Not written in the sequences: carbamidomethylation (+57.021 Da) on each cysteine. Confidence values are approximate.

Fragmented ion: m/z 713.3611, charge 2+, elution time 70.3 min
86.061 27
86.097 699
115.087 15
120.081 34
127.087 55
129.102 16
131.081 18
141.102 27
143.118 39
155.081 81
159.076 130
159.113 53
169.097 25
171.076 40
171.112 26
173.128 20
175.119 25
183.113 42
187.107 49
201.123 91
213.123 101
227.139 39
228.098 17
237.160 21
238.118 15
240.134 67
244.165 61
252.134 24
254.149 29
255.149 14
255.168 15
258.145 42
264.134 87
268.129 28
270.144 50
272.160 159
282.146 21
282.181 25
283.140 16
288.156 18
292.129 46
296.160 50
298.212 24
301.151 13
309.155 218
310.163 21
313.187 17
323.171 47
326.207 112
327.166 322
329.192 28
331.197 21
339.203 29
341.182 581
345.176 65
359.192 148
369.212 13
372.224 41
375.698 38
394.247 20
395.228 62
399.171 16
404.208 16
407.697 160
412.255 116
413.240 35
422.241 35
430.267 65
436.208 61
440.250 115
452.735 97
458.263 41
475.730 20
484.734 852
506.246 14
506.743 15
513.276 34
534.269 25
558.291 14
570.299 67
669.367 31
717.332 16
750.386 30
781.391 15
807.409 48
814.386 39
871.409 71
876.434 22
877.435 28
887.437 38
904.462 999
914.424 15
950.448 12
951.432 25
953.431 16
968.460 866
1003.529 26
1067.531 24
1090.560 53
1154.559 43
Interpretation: TGISVPGPM(+15.99)GPSGPR, probability 0.98
Modified residues: oxidation on M9
Theoretical neutral mass: 1424.7082 Da
Intensity explained: 75%
Bonds covered: 12 of 14
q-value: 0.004
Observed mass: 1424.708 Da
Cleavage: one end was not made by the enzyme
Order taken from the database: T1-G2, P11-S12
Annotated peaks: y10-CH4SO+ (904.462); y10+ (968.460); y10++ (484.734); imm. L/I (86.097); b4-H2O+ (341.182); y8++ (407.697); b3+ (272.160); b4+ (359.192); b2+ (159.076); b5-H2O+ (440.250); y10-CH4SO++ (452.735); internal IS (201.123); internal PG (155.081); y9+ (871.409); y6+ (570.299); internal GIS-H2O (240.134); a5+ (430.267); a3+ (244.165); y9++ (436.208); internal PG-CO (127.087); y12-CH4SO+ (1090.560); internal SV-CO (159.113); internal SV (187.107); y9-CH4SO+ (807.409); b13+ (1154.559); internal IS-H2O (183.113); internal GIS (258.145); b5+ (458.263); internal GI-CO (143.118); y8+ (814.386); y8-CH4SO++ (375.698); y5+ (513.276); y8-CH4SO+ (750.386); b3-H2O+ (254.149); y3+ (329.192); internal GI (171.112); y11-CH4SO+ (1003.529); y11++ (534.269); internal SV-H2O (169.097); y1+ (175.119); y10-NH3+ (951.432); internal PGP (252.134); y11+ (1067.531); a4+ (331.197); y10-H2O++ (475.730); internal IS-CO (173.128); a2+ (131.081); y9-CH4SO++ (404.208); y7+ (717.332); internal PGPM(+15.99) (399.171); y10-H2O+ (950.448)

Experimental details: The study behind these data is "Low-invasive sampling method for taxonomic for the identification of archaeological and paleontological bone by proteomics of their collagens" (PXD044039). Sample conditions: material: bone. The enzyme used for digestion was trypsin. Analysis was carried out on Q Exactive Plus.